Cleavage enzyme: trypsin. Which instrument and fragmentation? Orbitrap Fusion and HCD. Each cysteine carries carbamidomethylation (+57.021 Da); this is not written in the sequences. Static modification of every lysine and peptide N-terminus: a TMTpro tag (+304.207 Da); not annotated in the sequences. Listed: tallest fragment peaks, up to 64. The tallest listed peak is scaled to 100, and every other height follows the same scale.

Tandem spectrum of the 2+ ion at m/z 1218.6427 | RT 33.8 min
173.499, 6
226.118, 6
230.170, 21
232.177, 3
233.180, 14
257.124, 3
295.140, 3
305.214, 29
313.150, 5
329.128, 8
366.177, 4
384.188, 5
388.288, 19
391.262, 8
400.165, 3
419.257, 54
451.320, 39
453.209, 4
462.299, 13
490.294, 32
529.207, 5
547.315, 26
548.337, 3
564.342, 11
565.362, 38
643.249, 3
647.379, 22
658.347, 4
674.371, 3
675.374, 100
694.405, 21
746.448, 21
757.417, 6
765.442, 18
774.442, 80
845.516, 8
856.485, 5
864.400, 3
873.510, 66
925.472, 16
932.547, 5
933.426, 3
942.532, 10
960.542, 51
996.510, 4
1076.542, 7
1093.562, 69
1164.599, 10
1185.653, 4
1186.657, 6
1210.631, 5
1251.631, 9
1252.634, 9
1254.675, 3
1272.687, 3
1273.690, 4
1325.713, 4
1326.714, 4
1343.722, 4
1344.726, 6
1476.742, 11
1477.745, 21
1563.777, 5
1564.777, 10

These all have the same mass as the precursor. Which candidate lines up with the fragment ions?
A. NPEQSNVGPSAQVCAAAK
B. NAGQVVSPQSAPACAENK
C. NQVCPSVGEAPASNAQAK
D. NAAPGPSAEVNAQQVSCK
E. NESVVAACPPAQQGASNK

B, that is, NAGQVVSPQSAPACAENK. Matching the b and y ions to the spectrum gives 2 for A, 21 for B, 4 for C, 3 for D and 3 for E.

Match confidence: firm, 99%
Assigned peaks: 675.374 is b4 | 774.442 is b5 | 1093.562 is y7 | 873.510 is b6 | 419.257 is b1 | 960.542 is b7 | 451.320 is y1 | 565.362 is y2 | 490.294 is b2 | 305.214 is whole tag | 547.315 is b3 | 647.379 is a4 | 694.405 is y3 | 746.448 is a5 | 765.442 is y4 | 925.472 is y5 | 462.299 is a2 | 1476.742 is y11 | 1164.599 is y8 | 942.532 is b7-H2O | 1564.777 is y12 iso1 | 1252.634 is y9 iso1 | 1251.631 is y9 | 391.262 is a1 | 329.128 is int. PAC | 845.516 is a6 | 1076.542 is y7-NH3 | 757.417 is b5-NH3 | 1344.726 is b11 iso1 | 226.118 is int. PQ | 1186.657 is b9 iso1 | 529.207 is int. PACAE | 1563.777 is y12 | 932.547 is a7 | 313.150 is int. SPQ | 856.485 is b6-NH3 | 384.188 is int. PQSA | 1326.714 is b11-H2O iso1 | 658.347 is b4-NH3 | 1273.690 is b10 iso1 | 1185.653 is b9 | 1343.722 is b11 | 1325.713 is b11-H2O | 996.510 is y6 | 643.249 is int. PACAEN | 400.165 is int. APAC | 1254.675 is b10-H2O | 1272.687 is b10 | 295.140 is int. SPQ-H2O | 257.124 is int. AGQ | 548.337 is y2-NH3